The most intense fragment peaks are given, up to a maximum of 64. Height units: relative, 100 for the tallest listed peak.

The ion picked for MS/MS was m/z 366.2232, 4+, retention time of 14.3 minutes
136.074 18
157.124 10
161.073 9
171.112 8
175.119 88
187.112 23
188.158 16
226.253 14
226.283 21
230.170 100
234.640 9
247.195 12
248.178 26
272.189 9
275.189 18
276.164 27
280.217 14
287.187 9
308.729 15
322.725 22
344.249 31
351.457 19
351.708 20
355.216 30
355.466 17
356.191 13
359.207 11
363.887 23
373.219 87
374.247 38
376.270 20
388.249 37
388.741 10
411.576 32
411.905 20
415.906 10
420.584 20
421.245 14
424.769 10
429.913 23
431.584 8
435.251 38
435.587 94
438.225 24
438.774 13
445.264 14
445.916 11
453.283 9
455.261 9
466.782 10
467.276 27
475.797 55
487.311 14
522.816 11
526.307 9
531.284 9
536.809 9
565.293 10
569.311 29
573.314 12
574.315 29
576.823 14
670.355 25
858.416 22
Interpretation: (tmt)-K(tmt)GMTGRPTR (confident, 99%)
Calculated mass: 1460.8651 Da
Error: -1.0 ppm
Share of listed intensity explained: 41%
Species: Homo sapiens
Order not fixed by the main ion series: none
Interpreted peaks: 175.12 is y1 | 187.11 is y3 2+ | 230.17 is cleaved tag | 276.16 is y2 | 322.73 is b2 2+ | 355.22 is y3-H2O | 356.19 is y3-NH3 | 363.89 is b6 3+ | 373.22 is y3 | 388.25 is b3 2+ | 438.23 is y8 2+ | 438.77 is b4 2+ | 467.28 is b5 2+ | 536.81 is b6-NH3 2+ | 569.31 is y5-NH3 | 670.36 is y6-NH3 | 858.42 is y8-NH3

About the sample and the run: Organism(s): Homo sapiens. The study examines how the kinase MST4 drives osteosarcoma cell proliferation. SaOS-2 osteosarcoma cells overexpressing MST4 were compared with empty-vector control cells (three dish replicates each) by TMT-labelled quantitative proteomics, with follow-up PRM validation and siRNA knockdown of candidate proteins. Recorded for this sample: strain: SaOS-2; material: osteosarcoma cells; tmt mix: MST4 overexpression and empty vector control, three replicates each. Peptides were generated by digestion with trypsin. Data were collected with HCD fragmentation on Orbitrap Fusion.